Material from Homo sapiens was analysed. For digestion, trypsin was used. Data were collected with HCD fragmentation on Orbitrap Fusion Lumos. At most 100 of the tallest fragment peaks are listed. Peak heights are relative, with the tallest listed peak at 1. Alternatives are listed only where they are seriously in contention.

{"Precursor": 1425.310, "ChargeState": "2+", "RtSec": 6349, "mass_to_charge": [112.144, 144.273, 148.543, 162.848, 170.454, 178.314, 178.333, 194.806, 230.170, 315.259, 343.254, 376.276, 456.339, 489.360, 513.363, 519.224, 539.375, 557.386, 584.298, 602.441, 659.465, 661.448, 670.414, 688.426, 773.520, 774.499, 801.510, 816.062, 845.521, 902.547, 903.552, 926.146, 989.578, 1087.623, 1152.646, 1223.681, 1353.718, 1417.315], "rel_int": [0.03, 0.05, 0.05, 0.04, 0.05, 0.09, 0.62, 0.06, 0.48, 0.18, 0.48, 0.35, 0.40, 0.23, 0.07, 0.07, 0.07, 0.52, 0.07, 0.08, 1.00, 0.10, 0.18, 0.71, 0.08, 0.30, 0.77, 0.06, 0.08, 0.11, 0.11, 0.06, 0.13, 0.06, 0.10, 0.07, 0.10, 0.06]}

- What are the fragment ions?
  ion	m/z
y1	376.276
y2	489.360
y3	602.441
y4	659.465
y5	774.499
y6	845.521
y7	902.547
y8	989.578
y9	1152.646
y10	1223.681
b1	343.254
b2	456.339
b3	557.386
b4	688.426
b5	801.510
b3-H2O	539.375
b4-H2O	670.414
a1	315.259
a5	773.520
cleaved tag	230.170
y7 isotope	903.552

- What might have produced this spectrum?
  (tmt)-IITMLPTSINAIEAYSGAN(deam)GILK(tmt)
Conf.: very strong, 99%
Other possibilities: none close